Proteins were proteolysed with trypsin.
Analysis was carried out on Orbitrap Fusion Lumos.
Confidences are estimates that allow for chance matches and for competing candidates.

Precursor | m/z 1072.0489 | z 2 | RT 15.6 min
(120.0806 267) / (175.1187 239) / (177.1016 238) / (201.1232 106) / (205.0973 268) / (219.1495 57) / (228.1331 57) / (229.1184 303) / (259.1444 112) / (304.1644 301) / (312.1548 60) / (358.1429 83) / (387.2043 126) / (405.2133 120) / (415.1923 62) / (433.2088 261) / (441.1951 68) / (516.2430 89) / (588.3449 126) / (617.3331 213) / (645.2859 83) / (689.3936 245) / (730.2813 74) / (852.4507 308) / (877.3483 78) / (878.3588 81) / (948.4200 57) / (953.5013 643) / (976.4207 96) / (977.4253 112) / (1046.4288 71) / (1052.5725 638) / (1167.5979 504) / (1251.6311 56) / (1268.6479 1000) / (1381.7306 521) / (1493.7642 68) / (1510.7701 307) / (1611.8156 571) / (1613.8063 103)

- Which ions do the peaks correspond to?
  175.1187 → y1 +R
588.3449 → y5
689.3936 → y6 +T
852.4507 → y7 +Y
953.5013 → y8 +T
1052.5725 → y9 +V
1167.5979 → y10 +D
1268.6479 → y11 +T
1381.7306 → y12 +L
1510.7701 → y13 +E
1611.8156 → y14 +T
205.0973 → b2 +GF
304.1644 → b3 +V
433.2088 → b4 +E
1251.6311 → y11-NH3
415.1923 → b4-H2O
177.1016 → a2
405.2133 → a4
201.1232 → int VT
228.1331 → int NL
229.1184 → int VE
120.0806 → F immonium

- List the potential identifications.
  GFVEVTELTDVTYTSNLVR
Assignment confidence: near certain

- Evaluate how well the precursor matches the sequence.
  Against the calculated m/z of 1072.0495, the error is -0.6 ppm.

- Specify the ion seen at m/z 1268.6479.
  The annotation at m/z 1268.6479 is y11, which stands for the last 11 residues (TDVTYTSNLVR), charge 1+.